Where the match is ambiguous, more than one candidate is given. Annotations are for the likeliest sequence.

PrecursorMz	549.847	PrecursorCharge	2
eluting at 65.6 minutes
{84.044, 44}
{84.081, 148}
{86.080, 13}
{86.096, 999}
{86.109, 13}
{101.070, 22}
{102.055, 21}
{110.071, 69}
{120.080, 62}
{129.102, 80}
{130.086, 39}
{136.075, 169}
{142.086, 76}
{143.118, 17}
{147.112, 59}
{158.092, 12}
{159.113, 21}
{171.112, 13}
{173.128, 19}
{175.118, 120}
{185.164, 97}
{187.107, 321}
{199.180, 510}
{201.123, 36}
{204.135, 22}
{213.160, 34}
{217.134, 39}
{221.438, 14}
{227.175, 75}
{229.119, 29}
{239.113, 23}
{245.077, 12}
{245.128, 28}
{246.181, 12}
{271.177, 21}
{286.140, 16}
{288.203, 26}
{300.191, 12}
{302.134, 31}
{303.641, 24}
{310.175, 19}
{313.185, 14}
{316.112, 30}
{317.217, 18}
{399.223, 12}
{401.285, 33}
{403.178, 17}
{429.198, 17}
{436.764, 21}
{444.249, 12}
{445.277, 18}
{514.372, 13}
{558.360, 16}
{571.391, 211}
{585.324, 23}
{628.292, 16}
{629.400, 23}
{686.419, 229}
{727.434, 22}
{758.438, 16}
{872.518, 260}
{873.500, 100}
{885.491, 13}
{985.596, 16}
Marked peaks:
imm(L/I) 86.10
int(GL-CO) 143.12
y1-NH3 158.09
int(GL) 171.11
y1 175.12
a2 199.18
b2 227.18
y2-NH3 271.18
int(DGL) 286.14
y2 288.20
int(IK[Carboxymethyl]) 300.19
int(K[Carboxymethyl]D) 302.13
int(DGLI) 399.22
y3 401.29
y7²⁺ 436.76
y4 514.37
y5 571.39
b5 585.32
y6 686.42
y7 872.52
y8 985.60
Proposed peptide: LIK[Carboxymethyl]DGLIIR
Probability: 75%
Alternative assignments: something else (prob. 25%)
Neutral mass: 1097.679 Da

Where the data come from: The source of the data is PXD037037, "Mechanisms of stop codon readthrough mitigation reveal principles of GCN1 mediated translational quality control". The study's record names Caenorhabditis elegans and Homo sapiens. Digested with trypsin. Fragmentation by HCD; spectra measured on Q Exactive HF.